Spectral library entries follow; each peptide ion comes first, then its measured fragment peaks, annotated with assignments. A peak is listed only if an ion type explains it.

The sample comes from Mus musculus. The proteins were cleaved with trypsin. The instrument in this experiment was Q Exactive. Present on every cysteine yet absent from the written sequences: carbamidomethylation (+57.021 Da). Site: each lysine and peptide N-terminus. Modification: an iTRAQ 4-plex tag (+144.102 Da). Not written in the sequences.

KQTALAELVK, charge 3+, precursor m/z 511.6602
145.108; 13 tag ion
157.134; 4 int AL-CO
173.092; 5 int TA
185.129; 5 int AL
201.087; 10 int AE
273.186; 9 b2²⁺
291.215; 100 y1
314.171; 10 int LAE
314.705; 28 b3-H2O²⁺
323.709; 44 b3²⁺
350.223; 18 b4-H2O²⁺
359.228; 88 b4²⁺
390.283; 67 y2
415.771; 44 b5²⁺
451.289; 22 b6²⁺
503.368; 36 y3
515.811; 16 b7²⁺
545.364; 5 b2
614.401; 13 y4-H2O
628.404; 7 b3-H2O
632.411; 24 y4
646.414; 6 b3
689.456; 5 a4
699.441; 5 b4-H2O
703.448; 33 y5
717.451; 24 b4
816.533; 10 y6
830.535; 11 b5
901.573; 6 b6
1030.615; 6 b7
Reliability: 99%

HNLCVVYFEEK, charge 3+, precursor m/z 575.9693
110.071; 18 immonium H
120.081; 39 immonium F
133.043; 15 immonium C(cam)
136.076; 67 immonium Y
145.108; 41 tag ion
255.152; 8 b3²⁺
291.215; 100 y1
335.166; 27 b4²⁺
396.211; 16 b2
402.247; 20 y2-H2O
420.258; 42 y2
509.296; 38 b3
531.290; 30 y3-H2O
549.303; 39 y3
641.333; 9 a4
669.327; 44 b4
696.370; 49 y4
768.394; 44 b5
859.433; 37 y5
867.463; 21 b6
Reliability: 99%

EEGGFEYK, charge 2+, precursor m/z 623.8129
120.081; 18 immonium F
136.076; 36 immonium Y
145.108; 57 tag ion
246.156; 23 a1
274.152; 15 b1
291.215; 100 y1
454.279; 50 y2
517.237; 12 b4
583.323; 14 y3
614.810; 8 precursor-H2O²⁺
793.349; 11 b6
844.434; 11 y6
955.463; 7 y7-H2O
973.480; 9 y7
Reliability: 99%

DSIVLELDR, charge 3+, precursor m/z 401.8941
145.109; 90 tag ion
158.092; 17 y1-NH3
175.119; 100 y1
260.136; 40 b1
273.119; 10 y2-NH3
329.158; 9 b2-H2O
347.168; 35 b2
432.258; 18 a3
442.242; 12 b3-H2O
460.251; 35 b3
514.260; 9 y4-H2O
532.273; 24 y4
559.320; 11 b4
645.355; 13 y5
Reliability: 99%

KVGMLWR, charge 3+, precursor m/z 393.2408
104.053; 8 immonium M
112.087; 9 immonium R-NH3
145.108; 45 tag ion
158.092; 24 y1-NH3
159.092; 100 immonium W
175.119; 100 y1
209.156; 35 b1²⁺
272.175; 12 int LW-CO
287.201; 51 b3²⁺
300.170; 10 int LW
344.171; 29 y2-NH3
352.722; 14 b4²⁺
361.198; 19 y2
474.282; 21 y3
573.393; 18 b3
605.323; 12 y4
662.344; 41 y5
676.441; 9 a4
704.438; 11 b4
761.413; 23 y6
Reliability: 99%

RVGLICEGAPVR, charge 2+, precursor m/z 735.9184
112.087; 12 immonium R-NH3
145.108; 52 tag ion
158.092; 15 y1-NH3
175.119; 100 y1
257.160; 12 y2-NH3
354.213; 68 y3-NH3
371.240; 18 y3
440.273; 26 b3-NH3
499.298; 53 y5
515.285; 46 b8²⁺
550.803; 21 b9²⁺
553.359; 37 b4-NH3
655.473; 12 a5
666.447; 18 b5-NH3
683.467; 11 b5
727.407; 47 precursor-NH3²⁺
788.373; 20 y7
901.455; 24 y8
944.543; 22 a7
972.541; 15 b7
1012.538; 11 b8-NH3
1029.567; 23 b8
1071.561; 47 y10
1072.605; 82 a9
1100.602; 37 b9
1170.629; 72 y11
Reliability: 99%